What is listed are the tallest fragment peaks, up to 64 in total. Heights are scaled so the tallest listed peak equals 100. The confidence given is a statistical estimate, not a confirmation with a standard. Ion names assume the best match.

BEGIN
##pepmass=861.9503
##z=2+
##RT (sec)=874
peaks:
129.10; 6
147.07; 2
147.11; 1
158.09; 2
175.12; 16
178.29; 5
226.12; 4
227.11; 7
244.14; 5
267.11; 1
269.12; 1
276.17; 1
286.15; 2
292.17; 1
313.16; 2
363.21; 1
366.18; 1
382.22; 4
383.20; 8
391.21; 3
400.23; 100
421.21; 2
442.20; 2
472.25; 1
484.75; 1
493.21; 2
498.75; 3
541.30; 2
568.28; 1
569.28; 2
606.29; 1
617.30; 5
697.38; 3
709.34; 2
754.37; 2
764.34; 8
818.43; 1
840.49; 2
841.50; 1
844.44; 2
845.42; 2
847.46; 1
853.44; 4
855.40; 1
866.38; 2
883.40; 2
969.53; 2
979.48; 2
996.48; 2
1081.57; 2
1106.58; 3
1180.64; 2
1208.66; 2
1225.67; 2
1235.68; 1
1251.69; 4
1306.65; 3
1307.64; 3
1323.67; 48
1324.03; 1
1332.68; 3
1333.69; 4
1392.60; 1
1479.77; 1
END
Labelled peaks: y1 +R 175.12, y3 +PQ 400.23, y7 840.49, y8 +E 969.53, y9 +H 1106.58, y11 +PE 1332.68, y12 +F 1479.77, y13^2 +R 818.43, b2 +SR 244.14, b3 +F 391.21, b5 +PE 617.30, b6 +H 754.37, b7 +E 883.40, b7^2 442.20, b8 +L 996.48, b8^2 498.75, b10 +IV 1208.66, b11 +D 1323.67, y1-NH3 158.09, y2-NH3 286.15, y3-H2O 382.22, y3-NH3 383.20, b2-NH3 227.11, b7-NH3 866.38, b8-NH3 979.48, b11-NH3 1306.65, a3 363.21, a10 1180.64, precursor-NH3^2 853.44, internal PQ 226.12, internal EH 267.11, y11 13C 1333.69
Proposed peptide: SRFPEHELIVDPQR - confident
Mods: none
Molecular formula: C76H119N23O23
Monoisotopic mass: 1721.8849 Da
Precursor error: +0.7 ppm
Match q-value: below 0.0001
Protein: Hypoxia up-regulated protein 1 (Hyou1, Q9JKR6)
Residues: 118-131
Taxon: Mus musculus
Precursor neutral mass: 1721.886 Da
Residues the ladder does not order: P4-E5, I9-V10, P12-Q13

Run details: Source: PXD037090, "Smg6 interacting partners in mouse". Organism: Mus musculus. Experimental condition: material: chromatoid body from testis; genotype: control (Smg6 floxed, Ngn3-Cre negative); extract: DDX4 immunoprecipitation (chromatoid body isolation). Protein digestion was performed with trypsin. The instrument in this experiment was LTQ Orbitrap Elite; ions were fragmented by HCD.